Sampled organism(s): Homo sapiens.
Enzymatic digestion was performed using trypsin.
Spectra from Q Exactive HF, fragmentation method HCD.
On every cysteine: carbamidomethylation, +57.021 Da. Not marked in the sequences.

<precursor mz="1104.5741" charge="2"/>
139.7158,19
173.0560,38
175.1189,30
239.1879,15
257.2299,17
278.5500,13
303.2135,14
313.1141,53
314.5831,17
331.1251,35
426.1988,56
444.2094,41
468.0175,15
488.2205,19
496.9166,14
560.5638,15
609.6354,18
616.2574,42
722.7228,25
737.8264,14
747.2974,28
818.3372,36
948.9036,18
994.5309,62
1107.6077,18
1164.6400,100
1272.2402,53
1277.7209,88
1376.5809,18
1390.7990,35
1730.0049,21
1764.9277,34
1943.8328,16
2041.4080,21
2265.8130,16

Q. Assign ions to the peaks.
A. b1 (173.0560); y1 (175.1189); y2 (303.2135); b3-18 (313.1141); b3 (331.1251); b4-18 (426.1988); b4 (444.2094); b6 (616.2574); b7 (747.2974); b8 (818.3372); y8 (994.5309); y9 (1107.6077); y10 (1164.6400); y11 (1277.7209); y12 (1390.7990); y16 (1764.9277)

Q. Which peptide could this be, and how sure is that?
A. [+43.0058]-EGTIGDMAILGITESFQVKR, probability 90%

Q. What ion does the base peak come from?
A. Peak m/z 1164.6400 -> y10: the last 10 residues (GITESFQVKR), charge 1+.